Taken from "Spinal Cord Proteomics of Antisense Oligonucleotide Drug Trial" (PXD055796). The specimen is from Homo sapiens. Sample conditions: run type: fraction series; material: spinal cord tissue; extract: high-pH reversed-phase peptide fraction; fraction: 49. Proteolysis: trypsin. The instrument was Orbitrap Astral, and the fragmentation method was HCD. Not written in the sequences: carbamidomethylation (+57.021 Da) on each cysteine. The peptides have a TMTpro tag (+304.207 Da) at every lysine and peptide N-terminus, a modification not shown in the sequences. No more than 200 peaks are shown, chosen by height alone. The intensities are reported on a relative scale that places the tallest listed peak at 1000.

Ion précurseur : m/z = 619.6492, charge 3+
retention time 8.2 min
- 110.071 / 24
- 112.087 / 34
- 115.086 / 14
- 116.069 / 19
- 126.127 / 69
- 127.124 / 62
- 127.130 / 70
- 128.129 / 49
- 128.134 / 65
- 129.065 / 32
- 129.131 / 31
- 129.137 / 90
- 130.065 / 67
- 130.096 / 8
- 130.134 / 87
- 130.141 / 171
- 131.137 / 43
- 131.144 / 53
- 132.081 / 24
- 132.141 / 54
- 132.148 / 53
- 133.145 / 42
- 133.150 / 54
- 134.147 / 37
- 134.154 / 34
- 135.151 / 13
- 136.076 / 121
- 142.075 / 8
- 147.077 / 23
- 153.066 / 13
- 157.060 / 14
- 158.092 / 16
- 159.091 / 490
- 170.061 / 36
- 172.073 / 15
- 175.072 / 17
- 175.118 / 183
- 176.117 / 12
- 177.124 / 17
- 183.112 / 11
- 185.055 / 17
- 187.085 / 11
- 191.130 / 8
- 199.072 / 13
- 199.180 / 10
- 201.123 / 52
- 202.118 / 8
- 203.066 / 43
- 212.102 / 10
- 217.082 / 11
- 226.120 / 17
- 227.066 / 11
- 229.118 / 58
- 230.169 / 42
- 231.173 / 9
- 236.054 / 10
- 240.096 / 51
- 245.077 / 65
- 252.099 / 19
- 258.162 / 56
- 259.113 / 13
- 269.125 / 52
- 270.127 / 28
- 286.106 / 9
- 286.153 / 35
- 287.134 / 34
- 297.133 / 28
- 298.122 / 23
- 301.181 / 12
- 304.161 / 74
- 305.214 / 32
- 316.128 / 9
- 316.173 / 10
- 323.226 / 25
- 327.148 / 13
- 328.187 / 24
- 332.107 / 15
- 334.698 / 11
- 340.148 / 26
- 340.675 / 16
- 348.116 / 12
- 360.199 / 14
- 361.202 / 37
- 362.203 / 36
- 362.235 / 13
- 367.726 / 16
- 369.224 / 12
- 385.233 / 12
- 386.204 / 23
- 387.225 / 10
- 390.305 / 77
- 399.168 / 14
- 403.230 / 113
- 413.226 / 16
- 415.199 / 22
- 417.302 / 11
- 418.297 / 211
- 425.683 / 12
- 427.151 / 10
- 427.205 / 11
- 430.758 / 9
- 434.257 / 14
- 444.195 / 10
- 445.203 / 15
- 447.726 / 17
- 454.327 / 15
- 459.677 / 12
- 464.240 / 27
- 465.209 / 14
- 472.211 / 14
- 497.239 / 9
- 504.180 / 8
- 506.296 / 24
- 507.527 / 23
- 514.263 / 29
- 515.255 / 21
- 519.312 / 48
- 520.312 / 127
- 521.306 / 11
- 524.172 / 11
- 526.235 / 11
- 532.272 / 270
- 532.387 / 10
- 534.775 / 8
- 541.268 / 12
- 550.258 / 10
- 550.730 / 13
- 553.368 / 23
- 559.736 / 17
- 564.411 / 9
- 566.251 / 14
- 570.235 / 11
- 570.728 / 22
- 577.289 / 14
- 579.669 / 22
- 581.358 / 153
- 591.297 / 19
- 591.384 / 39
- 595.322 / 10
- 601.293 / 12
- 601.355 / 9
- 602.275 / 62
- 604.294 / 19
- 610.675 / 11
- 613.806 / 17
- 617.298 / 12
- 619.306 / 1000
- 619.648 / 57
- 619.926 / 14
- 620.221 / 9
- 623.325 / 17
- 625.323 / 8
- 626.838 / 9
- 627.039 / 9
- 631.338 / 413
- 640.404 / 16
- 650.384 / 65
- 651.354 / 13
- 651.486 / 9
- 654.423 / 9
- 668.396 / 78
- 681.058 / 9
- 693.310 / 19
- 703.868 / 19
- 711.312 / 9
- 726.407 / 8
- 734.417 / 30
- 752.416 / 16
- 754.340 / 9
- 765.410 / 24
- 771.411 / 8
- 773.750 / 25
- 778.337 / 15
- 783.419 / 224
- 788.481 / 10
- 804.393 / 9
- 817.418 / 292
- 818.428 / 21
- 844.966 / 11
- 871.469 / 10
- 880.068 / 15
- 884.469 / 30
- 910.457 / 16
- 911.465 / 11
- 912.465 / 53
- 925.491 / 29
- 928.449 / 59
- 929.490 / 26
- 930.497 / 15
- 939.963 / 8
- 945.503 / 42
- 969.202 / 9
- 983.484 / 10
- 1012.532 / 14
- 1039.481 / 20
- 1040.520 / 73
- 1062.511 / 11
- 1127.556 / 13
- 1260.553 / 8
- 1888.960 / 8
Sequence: LYSDEQWVEVER, secure, 99%
Molecular formula: C77[13C]7H126N18[15N]2O27; Monoisotopic mass: 1855.9277 Da; Precursor error: -1.0 ppm; Share of listed intensity explained: 58%; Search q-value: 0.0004; Protein's organism: Homo sapiens; Observed mass: 1855.926 Da
Peaks accounted for:
112.087 → immonium R-NH3
126.127 → reporter ion
127.124 → reporter ion
127.130 → reporter ion
128.129 → reporter ion
128.134 → reporter ion
129.131 → reporter ion
129.137 → reporter ion
130.134 → reporter ion
130.141 → reporter ion
131.137 → reporter ion
131.144 → reporter ion
132.141 → reporter ion
132.148 → reporter ion
133.145 → reporter ion
133.150 → reporter ion
134.147 → reporter ion
134.154 → reporter ion
135.151 → reporter ion
136.076 → immonium Y
158.092 → y(1)-NH3
159.091 → immonium W
175.072 → int. SD-CO
175.118 → y(1)
185.055 → int. SD-H2O
201.123 → int. VE-CO
202.118 → y(3)++
203.066 → int. SD
217.082 → int. DE-CO
227.066 → int. DE-H2O
229.118 → int. VE
245.077 → int. DE
286.153 → y(2)-H2O
287.134 → y(2)-NH3
304.161 → y(2)
305.214 → intact tag
316.173 → y(5)++
328.187 → int. VEV
332.107 → int. SDE
386.204 → y(3)-NH3
390.305 → a(1)
403.230 → y(3)
415.199 → int. WVE
418.297 → b(1)
464.240 → y(7)-H2O++
514.263 → y(4)-H2O
532.272 → y(4)
553.368 → a(2)
581.358 → b(2)
619.648 → precursor+++
631.338 → y(5)
640.404 → a(3)
650.384 → b(3)-H2O
668.396 → b(3)
711.312 → y(11)-H2O++
765.410 → b(4)-H2O
783.419 → b(4)
817.418 → y(6)
818.428 → y(6) 13C
884.469 → a(5)
912.465 → b(5)
928.449 → y(7)-NH3
1040.520 → b(6)